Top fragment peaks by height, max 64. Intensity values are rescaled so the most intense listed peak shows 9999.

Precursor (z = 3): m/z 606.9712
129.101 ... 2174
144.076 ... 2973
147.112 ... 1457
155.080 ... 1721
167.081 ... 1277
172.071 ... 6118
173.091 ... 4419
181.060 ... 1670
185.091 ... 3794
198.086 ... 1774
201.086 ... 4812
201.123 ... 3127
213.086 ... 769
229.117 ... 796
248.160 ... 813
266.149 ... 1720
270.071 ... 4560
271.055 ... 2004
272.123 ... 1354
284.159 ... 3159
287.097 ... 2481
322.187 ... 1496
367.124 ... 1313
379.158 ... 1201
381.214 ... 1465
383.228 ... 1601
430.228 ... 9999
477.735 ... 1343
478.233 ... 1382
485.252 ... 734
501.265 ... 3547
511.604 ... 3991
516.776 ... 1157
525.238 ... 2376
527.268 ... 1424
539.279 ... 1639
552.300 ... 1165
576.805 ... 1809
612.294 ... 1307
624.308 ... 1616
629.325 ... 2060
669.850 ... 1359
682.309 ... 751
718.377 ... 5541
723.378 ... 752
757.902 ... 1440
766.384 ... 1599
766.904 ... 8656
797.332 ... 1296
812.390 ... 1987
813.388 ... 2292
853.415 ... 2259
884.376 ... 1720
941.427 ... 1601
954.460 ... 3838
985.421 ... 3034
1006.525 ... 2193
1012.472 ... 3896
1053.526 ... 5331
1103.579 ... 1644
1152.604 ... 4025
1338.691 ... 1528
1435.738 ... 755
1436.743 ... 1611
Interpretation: [Carbamyl]-QDPPSVVVTSHQAPGEK
Chance of being right: 80%
Neutral mass: 1817.892 Da
Assignments: {"y1-H2O": 129.10, "a1": 144.08, "y1": 147.11, "internal PG": 155.08, "internal PS-H2O": 167.08, "b1": 172.07, "internal PS": 185.09, "internal VT": 201.12, "internal DP": 213.09, "internal PSV-H2O": 266.15, "b2-NH3": 270.07, "internal PSV": 284.16, "b2": 287.10, "b3-NH3": 367.12, "internal PPSV": 381.21, "internal PSVV": 383.23, "y4": 430.23, "y9^2": 477.74, "y9^2+i": 478.23, "y5": 501.27, "y15^3": 511.60, "y10^2": 527.27, "y11^2": 576.81, "y6-NH3": 612.29, "y6": 629.33, "y13^2": 669.85, "y14^2": 718.38, "y15-H2O^2": 757.90, "y15^2": 766.90, "y8": 853.42, "y9": 954.46, "b10": 1053.53, "y11": 1152.60, "y13": 1338.69, "y14": 1435.74}

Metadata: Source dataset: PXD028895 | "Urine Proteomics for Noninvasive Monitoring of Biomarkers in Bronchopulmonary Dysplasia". Species: Homo sapiens. The sample was digested using trypsin. Acquisition: HCD on Q Exactive.